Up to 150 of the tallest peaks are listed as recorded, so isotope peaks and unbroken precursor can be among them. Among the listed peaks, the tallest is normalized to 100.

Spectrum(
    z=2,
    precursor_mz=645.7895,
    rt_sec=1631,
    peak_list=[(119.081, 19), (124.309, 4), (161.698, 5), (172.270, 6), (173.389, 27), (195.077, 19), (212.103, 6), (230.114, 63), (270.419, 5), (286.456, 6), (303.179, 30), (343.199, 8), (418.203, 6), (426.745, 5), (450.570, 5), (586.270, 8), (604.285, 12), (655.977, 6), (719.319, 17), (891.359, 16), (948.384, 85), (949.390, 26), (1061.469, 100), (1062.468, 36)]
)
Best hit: TQLGGDDWDQR, probability 99%
Mods: none
Formula: C53H79N17O21
Calculated mass: 1289.5636 Da
Mass error: +0.6 ppm
Matched intensity: 80%
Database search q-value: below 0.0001
From protein: Chaperone protein DnaK (dnaK, A0A0D8FY77)
Protein's organism: Ferrimicrobium acidiphilum
Neutral mass: 1289.564 Da
Order taken from the database: T1-Q2, G5-D6, Q10-R11
Peak annotations: 212.103 -> b(2)-H2O | 230.114 -> b(2) | 303.179 -> y(2) | 343.199 -> b(3) | 418.203 -> y(3) | 586.270 -> y(4)-H2O | 604.285 -> y(4) | 719.319 -> y(5) | 891.359 -> y(7) | 948.384 -> y(8) | 949.390 -> y(8) isotope | 1061.469 -> y(9) | 1062.468 -> y(9) isotope

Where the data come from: The sample was taken from Ferrimicrobium acidiphilum DSM 19497. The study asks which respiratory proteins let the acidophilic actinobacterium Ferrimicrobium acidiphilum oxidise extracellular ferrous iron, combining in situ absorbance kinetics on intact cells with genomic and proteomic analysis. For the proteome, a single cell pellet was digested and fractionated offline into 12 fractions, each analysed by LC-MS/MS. The proteins were cleaved with trypsin. The instrument was Orbitrap Fusion, and the fragmentation method was HCD.